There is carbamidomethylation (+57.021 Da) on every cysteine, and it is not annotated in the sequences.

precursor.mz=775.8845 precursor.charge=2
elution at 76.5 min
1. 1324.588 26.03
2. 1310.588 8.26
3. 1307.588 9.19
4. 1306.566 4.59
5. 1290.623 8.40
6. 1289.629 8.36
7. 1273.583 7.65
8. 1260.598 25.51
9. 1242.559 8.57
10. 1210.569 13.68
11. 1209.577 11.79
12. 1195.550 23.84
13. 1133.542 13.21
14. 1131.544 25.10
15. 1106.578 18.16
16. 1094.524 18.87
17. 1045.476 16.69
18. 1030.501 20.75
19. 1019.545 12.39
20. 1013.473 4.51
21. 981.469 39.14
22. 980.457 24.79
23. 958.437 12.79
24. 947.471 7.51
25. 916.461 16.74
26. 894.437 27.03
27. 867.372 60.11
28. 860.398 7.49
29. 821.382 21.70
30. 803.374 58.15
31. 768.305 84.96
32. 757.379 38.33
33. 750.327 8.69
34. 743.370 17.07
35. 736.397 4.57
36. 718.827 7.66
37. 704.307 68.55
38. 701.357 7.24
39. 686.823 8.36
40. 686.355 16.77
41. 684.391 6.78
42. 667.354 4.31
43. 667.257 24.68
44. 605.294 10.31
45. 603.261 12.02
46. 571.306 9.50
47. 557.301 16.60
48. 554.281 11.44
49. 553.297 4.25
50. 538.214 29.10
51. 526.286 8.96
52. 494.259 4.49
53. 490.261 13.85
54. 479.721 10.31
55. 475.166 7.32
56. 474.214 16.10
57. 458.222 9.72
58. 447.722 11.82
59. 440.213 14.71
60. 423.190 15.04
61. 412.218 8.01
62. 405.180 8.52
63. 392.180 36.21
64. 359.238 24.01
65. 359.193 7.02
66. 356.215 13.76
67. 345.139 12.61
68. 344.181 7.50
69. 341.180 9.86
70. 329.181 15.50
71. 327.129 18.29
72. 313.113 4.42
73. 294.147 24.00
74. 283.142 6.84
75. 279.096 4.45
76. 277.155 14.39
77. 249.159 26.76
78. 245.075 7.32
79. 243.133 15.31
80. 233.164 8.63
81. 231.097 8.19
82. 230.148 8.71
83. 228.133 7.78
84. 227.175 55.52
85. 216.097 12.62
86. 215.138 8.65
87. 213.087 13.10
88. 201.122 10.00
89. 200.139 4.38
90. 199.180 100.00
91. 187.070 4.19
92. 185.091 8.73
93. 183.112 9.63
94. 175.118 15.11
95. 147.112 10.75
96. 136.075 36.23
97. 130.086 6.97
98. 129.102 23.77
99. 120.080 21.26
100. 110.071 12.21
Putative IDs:
- LLETNLVTEDEM[Oxidation]K, confident
Molecular formula: C65H111N15O26S
Mass error: -0.1 ppm
Bonds covered: 10 of 12
Source protein: Pyruvate dehydrogenase E1 component subunit alpha (MEDL_43508, A0A8S3THU1)
Peaks accounted for: a2 (199.180), y6 (768.305), y6-CH4SO (704.307), y7 (867.372), y7-CH4SO (803.374), b2 (227.175), y4 (538.214), y11 (1324.588), y11-CH4SO (1260.598), y10-CH4SO (1131.544), y8 (980.457), y5 (667.257), y2 (294.147), y10 (1195.550), y1-H2O (129.102), y9-CH4SO (1030.501), int. ETN-H2O (327.129), y8-CH4SO (916.461), y4-CH4SO (474.214), int. TNL (329.181), y3 (423.190), b3 (356.215), int. ETN (345.139), y5-CH4SO (603.261), b5-NH3 (554.281), y1 (147.112), int. LETN (458.222), b5 (571.306), y2-CH4SO (230.148), y3-H2O (405.180), int. LET (344.181), int. TEDE (475.166), y3-CH4SO (359.193), y1-NH3 (130.086), b6 (684.391), y11-H2O (1306.566), b5-H2O (553.297)

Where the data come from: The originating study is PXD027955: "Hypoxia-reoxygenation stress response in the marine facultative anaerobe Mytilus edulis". The sample was prepared from Mytilus edulis. Sample conditions: material: digestive gland mitochondria; extract: phosphoprotein enrichment; treatment: hypoxia-reoxygenation (10 min anoxia, 15 min reoxygenation). Proteolysis: trypsin. These spectra were measured on Q Exactive.